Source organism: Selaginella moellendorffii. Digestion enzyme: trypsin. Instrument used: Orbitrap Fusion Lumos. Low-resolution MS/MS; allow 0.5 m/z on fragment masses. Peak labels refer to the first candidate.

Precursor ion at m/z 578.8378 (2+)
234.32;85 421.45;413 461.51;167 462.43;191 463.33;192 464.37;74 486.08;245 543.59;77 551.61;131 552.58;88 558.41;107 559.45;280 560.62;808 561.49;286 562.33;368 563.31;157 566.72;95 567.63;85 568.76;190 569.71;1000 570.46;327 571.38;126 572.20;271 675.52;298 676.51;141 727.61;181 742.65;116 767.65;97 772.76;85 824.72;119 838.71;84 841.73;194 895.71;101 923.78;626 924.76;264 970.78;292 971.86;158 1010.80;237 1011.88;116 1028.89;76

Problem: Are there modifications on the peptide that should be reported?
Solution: No reportable modification.

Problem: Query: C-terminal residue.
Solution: Lysine (K).

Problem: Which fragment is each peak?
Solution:
234.32  y2 +SK
742.65  y7
841.73  y8 +V
421.45  y8++
970.78  y9 +E
486.08  y9++
767.65  b7
824.72  b8 +G
923.78  b9 +V
1010.80  b10 +S
543.59  a5
569.71  p-H2O++
924.76  b9 iso1
971.86  y9 iso1
1011.88  b10 iso1

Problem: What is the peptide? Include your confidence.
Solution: SVEVRPVGVSK, probability 99%

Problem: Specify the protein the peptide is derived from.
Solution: alpha,alpha-trehalose-phosphate synthase (UDP-forming) (TPS2, D8T2E5), residues 804 to 814; the same sequence is also encoded elsewhere (other genes: 1).

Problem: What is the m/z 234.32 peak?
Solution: Peak at m/z 234.32, assigned y2: the last 2 residues (SK), charge 1+.

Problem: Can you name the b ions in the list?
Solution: b7, b8, b9 and b10.

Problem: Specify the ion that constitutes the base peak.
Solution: Identity of m/z 569.71: p-H2O++ - the whole peptide after loss of water.